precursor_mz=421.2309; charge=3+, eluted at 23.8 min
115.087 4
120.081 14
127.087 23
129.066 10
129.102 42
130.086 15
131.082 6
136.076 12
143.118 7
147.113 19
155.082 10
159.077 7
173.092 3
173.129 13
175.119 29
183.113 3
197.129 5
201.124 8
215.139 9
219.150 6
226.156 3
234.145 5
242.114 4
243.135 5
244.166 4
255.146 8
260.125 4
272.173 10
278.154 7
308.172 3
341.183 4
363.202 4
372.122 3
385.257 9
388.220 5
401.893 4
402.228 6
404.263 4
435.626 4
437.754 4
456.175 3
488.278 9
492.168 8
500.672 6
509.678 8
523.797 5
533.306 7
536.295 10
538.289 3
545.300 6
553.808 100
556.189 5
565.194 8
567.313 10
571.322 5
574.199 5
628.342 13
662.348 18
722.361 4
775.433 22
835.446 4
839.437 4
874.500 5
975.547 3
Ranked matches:
* GASATVLEETRK: 99%
Theoretical neutral mass: 1260.6674 Da
Cleavages seen: 9 of 11
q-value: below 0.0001
Annotated peaks: 129.066: b2, 129.102: y1-H2O, 130.086: y1-NH3, 147.113: y1, 242.114: internal SAT-H2O, 260.125: internal SAT, 388.220: y6^2, 404.263: y3, 437.754: y7^2, 488.278: y8^2, 523.797: y9^2, 533.306: y4, 567.313: y10^2, 662.348: y5, 775.433: y6, 874.500: y7, 975.547: y8

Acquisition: The sample under study is from Cricetulus griseus. Recorded for this sample: strain: CHO-K1GS (non-antibody producing); material: cell pellet; medium: CD FortiCHO with 4 mM L-glutamine; treatment: cycloheximide before harvest; dose: 100 µg/ml for 5 min; time: 96 h (exponential phase). Enzymatic digestion was performed using trypsin. Measured on Orbitrap Eclipse (HCD).